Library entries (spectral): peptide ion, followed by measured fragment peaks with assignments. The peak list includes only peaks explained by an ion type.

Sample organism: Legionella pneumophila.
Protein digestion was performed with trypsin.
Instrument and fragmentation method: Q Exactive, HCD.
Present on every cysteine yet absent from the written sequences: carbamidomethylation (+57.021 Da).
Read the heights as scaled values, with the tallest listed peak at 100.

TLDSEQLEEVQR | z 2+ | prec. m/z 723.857
101.071 : 6 (immonium Q)
102.055 : 2 (immonium E)
175.071 : 2 (internal DS-CO)
175.119 : 11 (y1)
187.144 : 100 (a2)
197.128 : 2 (b2-H2O)
199.071 : 1 (internal SE-H2O)
200.139 : 1 (internal VQ-CO)
203.066 : 5 (internal DS)
215.139 : 31 (b2)
217.082 : 3 (internal SE)
228.134 : 2 (internal VQ)
229.118 : 3 (internal LD)
240.098 : 2 (internal EQ-H2O)
258.108 : 2 (internal EQ)
286.151 : 2 (y2-NH3)
303.177 : 11 (y2)
312.155 : 2 (b3-H2O)
314.098 : 5 (internal DSE-H2O)
316.150 : 2 (internal LDS)
330.166 : 14 (b3)
332.109 : 3 (internal DSE)
345.140 : 3 (internal SEQ)
358.161 : 2 (internal EEV)
399.187 : 3 (b4-H2O)
402.246 : 11 (y3)
417.198 : 3 (b4)
460.167 : 3 (internal DSEQ)
500.235 : 2 (internal EQLE)
528.230 : 6 (b5-H2O)
531.288 : 19 (y4)
546.240 : 3 (b5)
642.320 : 2 (y5-H2O)
656.288 : 2 (b6-H2O)
660.331 : 31 (y5)
674.299 : 3 (b6)
769.372 : 2 (b7-H2O)
773.415 : 31 (y6)
883.463 : 6 (y7-H2O)
884.446 : 6 (y7-NH3)
901.474 : 26 (y7)
1012.506 : 2 (y8-H2O)
1030.516 : 13 (y8)
1099.538 : 2 (y9-H2O)
1100.525 : 2 (y9-NH3)
1117.548 : 23 (y9)
1214.564 : 5 (y10-H2O)
1215.554 : 5 (y10-NH3)
1232.575 : 51 (y10)
Chance of being right: 99%

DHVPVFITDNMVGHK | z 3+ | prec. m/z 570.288
104.053 : 6 (immonium M)
110.072 : 13 (immonium H)
120.081 : 73 (immonium F)
129.102 : 9 (y1-H2O)
130.086 : 4 (y1-NH3)
147.113 : 10 (y1)
169.133 : 20 (internal VP-CO)
195.088 : 10 (internal GH)
197.128 : 25 (internal VP)
215.139 : 13 (internal IT)
217.082 : 5 (internal TD)
225.098 : 6 (a2)
235.083 : 5 (b2-H2O)
253.093 : 78 (b2)
266.161 : 5 (y2-H2O)
284.171 : 12 (y2)
331.125 : 4 (internal TDN)
334.150 : 9 (b3-H2O)
341.193 : 23 (y3)
344.197 : 21 (internal PVF)
352.161 : 100 (b3)
440.262 : 17 (y4)
449.215 : 6 (b4)
451.213 : 8 (y8 2+)
548.282 : 44 (b5)
667.358 : 7 (a6)
668.320 : 4 (y6-NH3)
685.344 : 17 (y6)
695.351 : 56 (b6)
790.420 : 5 (b7-H2O)
800.372 : 25 (y7)
808.437 : 10 (b7)
883.408 : 8 (y8-H2O)
884.391 : 7 (y8-NH3)
901.420 : 58 (y8)
1014.504 : 10 (y9)
1138.555 : 4 (b10)
1161.572 : 9 (y10)
Chance of being right: 99%

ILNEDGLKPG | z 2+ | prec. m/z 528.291
102.055 : 3 (immonium E)
143.118 : 7 (internal GL-CO)
171.113 : 3 (internal GL)
173.092 : 56 (y2)
199.180 : 100 (a2)
216.098 : 5 (internal NE-CO)
226.082 : 4 (internal NE-H2O)
227.175 : 37 (b2)
228.134 : 7 (internal LN)
242.186 : 4 (internal LK)
244.093 : 13 (internal NE)
286.139 : 4 (internal DGL)
299.207 : 4 (internal GLK)
301.187 : 27 (y3)
341.218 : 8 (b3)
357.177 : 3 (internal LNE)
359.120 : 5 (internal NED)
415.183 : 4 (internal EDGL)
416.141 : 16 (internal NEDG)
471.293 : 14 (y5)
586.319 : 15 (y6)
625.283 : 6 (b6-NH3)
642.310 : 5 (b6)
697.355 : 3 (y7-H2O)
715.362 : 14 (y7)
829.405 : 52 (y8)
942.488 : 17 (y9)
Chance of being right: 99%